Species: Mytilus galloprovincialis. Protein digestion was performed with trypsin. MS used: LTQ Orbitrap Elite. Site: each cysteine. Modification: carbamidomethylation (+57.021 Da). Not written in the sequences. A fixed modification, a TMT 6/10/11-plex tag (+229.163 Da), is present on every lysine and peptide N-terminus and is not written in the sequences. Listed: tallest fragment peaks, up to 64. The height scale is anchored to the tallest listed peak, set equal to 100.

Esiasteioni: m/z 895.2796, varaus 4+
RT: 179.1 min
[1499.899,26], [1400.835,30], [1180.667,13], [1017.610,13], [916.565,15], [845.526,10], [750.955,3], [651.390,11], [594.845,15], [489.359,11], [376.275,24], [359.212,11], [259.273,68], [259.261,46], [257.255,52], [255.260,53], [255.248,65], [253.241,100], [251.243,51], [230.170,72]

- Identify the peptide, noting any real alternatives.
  {"ELTKEELVVIEADKIYTANEILK": "confident"}

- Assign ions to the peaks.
  230.170 tag ion | 359.212 b1 | 376.275 y1 | 489.359 y2 | 594.845 b6++ | 651.390 b7++ | 845.526 y5 | 916.565 y6 | 1017.610 y7 | 1180.667 y8 | 1400.835 b8 | 1499.899 b9

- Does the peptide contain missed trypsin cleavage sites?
  No cut occurred after K4 and K14, so the count is 2.

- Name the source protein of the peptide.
  Regulator of microtubule dynamics protein 1 (MGAL_10B019726, A0A8B6DZL5), residues 67 to 89; the same sequence is also encoded elsewhere (other genes: 1).

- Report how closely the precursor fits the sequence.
  That is an error of -4.1 ppm, since the calculated m/z is 895.2833.